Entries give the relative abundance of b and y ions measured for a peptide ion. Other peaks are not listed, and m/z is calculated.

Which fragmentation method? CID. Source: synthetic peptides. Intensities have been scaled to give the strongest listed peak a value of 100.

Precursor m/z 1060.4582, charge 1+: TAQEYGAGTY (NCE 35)
430.193/4 "b4"
468.209/5 "y5"
593.257/33 "b5"
631.272/40 "y6"
650.278/16 "b6"
721.315/61 "b7"
760.315/49 "y7"
778.337/29 "b8"
879.384/100 "b9"
888.373/20 "y8"

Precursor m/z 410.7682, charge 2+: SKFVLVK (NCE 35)
147.113/6 "y1"
216.134/19 "b2"
246.181/4 "y2"
359.265/7 "y3"
363.203/4 "b3"
367.252/7 "y6^2"
458.334/11 "y4"
462.271/3 "b4"
575.355/4 "b5"
605.402/100 "y5"
674.424/16 "b6"

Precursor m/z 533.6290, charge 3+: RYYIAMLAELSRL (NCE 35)
288.203/8 "y2"
344.703/2 "y6^2"
375.235/9 "y3"
399.702/8 "b6^2"
456.244/15 "b7^2"
483.235/2 "b3"
488.319/6 "y4"
491.763/8 "b8^2"
502.284/2 "y9^2"
556.284/20 "b9^2"
612.826/11 "b10^2"
617.362/5 "y5"
640.358/1 "y11^2"
656.342/7 "b11^2"
667.356/1 "b5"
688.399/4 "y6"
734.392/100 "b12^2"
798.397/2 "b6"
911.481/2 "b7"

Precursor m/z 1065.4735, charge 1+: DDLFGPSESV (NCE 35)
491.214/2 "b4"
518.246/50 "y5"
548.235/4 "b5"
575.267/100 "y6"
645.288/2 "b6"
722.336/62 "y7"
732.320/10 "b7"
835.420/23 "y8"
861.362/87 "b8"
948.395/88 "b9"
950.447/12 "y9"

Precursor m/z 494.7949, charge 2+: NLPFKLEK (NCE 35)
228.134/13 "b2"
381.231/21 "y6^2"
437.773/4 "y7^2"
472.255/2 "b4"
664.403/2 "y5"
761.456/100 "y6"
842.477/3 "b7"

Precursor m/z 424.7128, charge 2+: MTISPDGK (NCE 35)
204.134/9 "y2"
233.095/34 "b2"
308.669/2 "y6^2"
346.180/3 "b3"
359.193/1 "y7^2"
416.214/22 "y4"
433.212/3 "b4"
503.246/33 "y5"
616.330/100 "y6"
645.291/9 "b6"
717.378/30 "y7"

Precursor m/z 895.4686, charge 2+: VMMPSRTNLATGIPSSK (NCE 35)
321.177/1 "y3"
418.230/35 "y4"
544.801/2 "y11^2"
588.335/5 "y6"
630.315/2 "b12^2"
689.383/7 "y7"
702.343/2 "b6"
714.894/10 "y14^2"
760.420/5 "y8"
780.414/8 "y15^2"
803.390/2 "b7"
822.416/1 "b16^2"
845.934/3 "y16^2"
873.504/8 "y9"
917.433/2 "b8"
1030.517/5 "b9"
1088.595/2 "y11"
1101.554/9 "b10"
1202.602/8 "b11"
1259.624/8 "b12"
1372.708/100 "b13"
1428.781/5 "y14"
1556.792/3 "b15"
1559.821/1 "y15"
1643.824/2 "b16"

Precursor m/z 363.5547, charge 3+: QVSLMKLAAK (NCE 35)
147.113/11 "y1"
201.639/13 "y4^2"
218.150/9 "y2"
228.134/2 "b2"
265.687/30 "y5^2"
289.187/33 "y3"
331.207/63 "y6^2"
387.749/17 "y7^2"
402.271/46 "y4"
428.250/2 "b4"
431.265/100 "y8^2"
471.776/48 "b9^2"
480.799/11 "y9^2"
530.366/13 "y5"